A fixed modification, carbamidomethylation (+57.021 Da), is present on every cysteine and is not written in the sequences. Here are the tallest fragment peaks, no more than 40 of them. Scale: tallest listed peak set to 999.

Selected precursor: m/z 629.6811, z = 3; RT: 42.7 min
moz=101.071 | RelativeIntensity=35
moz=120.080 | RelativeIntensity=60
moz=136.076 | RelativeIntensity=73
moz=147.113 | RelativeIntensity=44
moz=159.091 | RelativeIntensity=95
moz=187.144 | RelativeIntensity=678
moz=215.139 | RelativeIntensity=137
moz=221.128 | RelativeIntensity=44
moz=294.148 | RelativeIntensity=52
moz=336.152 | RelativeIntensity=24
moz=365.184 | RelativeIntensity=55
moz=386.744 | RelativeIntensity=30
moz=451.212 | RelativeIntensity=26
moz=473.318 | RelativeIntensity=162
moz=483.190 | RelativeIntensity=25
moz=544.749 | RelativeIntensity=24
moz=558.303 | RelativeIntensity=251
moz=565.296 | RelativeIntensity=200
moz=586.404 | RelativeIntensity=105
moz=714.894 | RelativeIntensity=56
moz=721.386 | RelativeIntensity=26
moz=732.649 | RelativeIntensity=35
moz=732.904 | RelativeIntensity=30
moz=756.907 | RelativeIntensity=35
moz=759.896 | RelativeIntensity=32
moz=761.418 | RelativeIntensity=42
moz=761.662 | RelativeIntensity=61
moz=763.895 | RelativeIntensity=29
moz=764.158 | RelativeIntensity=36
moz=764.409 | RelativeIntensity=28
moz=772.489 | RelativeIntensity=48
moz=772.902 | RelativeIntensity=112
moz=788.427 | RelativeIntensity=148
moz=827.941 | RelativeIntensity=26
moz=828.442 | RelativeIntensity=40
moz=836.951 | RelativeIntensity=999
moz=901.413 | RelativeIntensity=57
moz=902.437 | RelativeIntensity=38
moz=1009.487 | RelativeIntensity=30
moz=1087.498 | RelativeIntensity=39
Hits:
1. TLPFSRSYYWIGIRK (99%)
Mods: none | Chemical formula: C91H135N23O21 | Share of listed intensity explained: 73% | From protein: L-selectin (SELL, P14151) | Protein's organism: Homo sapiens | Measured neutral mass: 1886.021 Da | Order not shown by the fragments: T1-L2, S5-Y9, G12-R14
Fragment assignments:
moz=101.071 | RelativeIntensity=35 | label=unknown
moz=120.080 | RelativeIntensity=60 | label=imm(F)
moz=136.076 | RelativeIntensity=73 | label=imm(Y)
moz=147.113 | RelativeIntensity=44 | label=y_1
moz=159.091 | RelativeIntensity=95 | label=imm(W)
moz=187.144 | RelativeIntensity=678 | label=a_2
moz=215.139 | RelativeIntensity=137 | label=b_2
moz=221.128 | RelativeIntensity=44 | label=unknown
moz=294.148 | RelativeIntensity=52 | label=unknown
moz=336.152 | RelativeIntensity=24 | label=unknown
moz=365.184 | RelativeIntensity=55 | label=unknown
moz=386.744 | RelativeIntensity=30 | label=y_6²⁺
moz=451.212 | RelativeIntensity=26 | label=unknown
moz=473.318 | RelativeIntensity=162 | label=y_4
moz=483.190 | RelativeIntensity=25 | label=unknown
moz=544.749 | RelativeIntensity=24 | label=unknown
moz=558.303 | RelativeIntensity=251 | label=y_13³⁺
moz=565.296 | RelativeIntensity=200 | label=unknown
moz=586.404 | RelativeIntensity=105 | label=y_5
moz=714.894 | RelativeIntensity=56 | label=y_11²⁺
moz=721.386 | RelativeIntensity=26 | label=unknown
moz=732.649 | RelativeIntensity=35 | label=unknown
moz=732.904 | RelativeIntensity=30 | label=unknown
moz=756.907 | RelativeIntensity=35 | label=unknown
moz=759.896 | RelativeIntensity=32 | label=unknown
moz=761.418 | RelativeIntensity=42 | label=unknown
moz=761.662 | RelativeIntensity=61 | label=unknown
moz=763.895 | RelativeIntensity=29 | label=unknown
moz=764.158 | RelativeIntensity=36 | label=unknown
moz=764.409 | RelativeIntensity=28 | label=unknown
moz=772.489 | RelativeIntensity=48 | label=y_6
moz=772.902 | RelativeIntensity=112 | label=unknown
moz=788.427 | RelativeIntensity=148 | label=y_12²⁺
moz=827.941 | RelativeIntensity=26 | label=y_13-H2O²⁺
moz=828.442 | RelativeIntensity=40 | label=y_13-NH3²⁺
moz=836.951 | RelativeIntensity=999 | label=y_13²⁺
moz=901.413 | RelativeIntensity=57 | label=unknown
moz=902.437 | RelativeIntensity=38 | label=unknown
moz=1009.487 | RelativeIntensity=30 | label=unknown
moz=1087.498 | RelativeIntensity=39 | label=unknown

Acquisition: Organism of origin: Homo sapiens. The protease used was trypsin. Spectra were acquired by HCD fragmentation.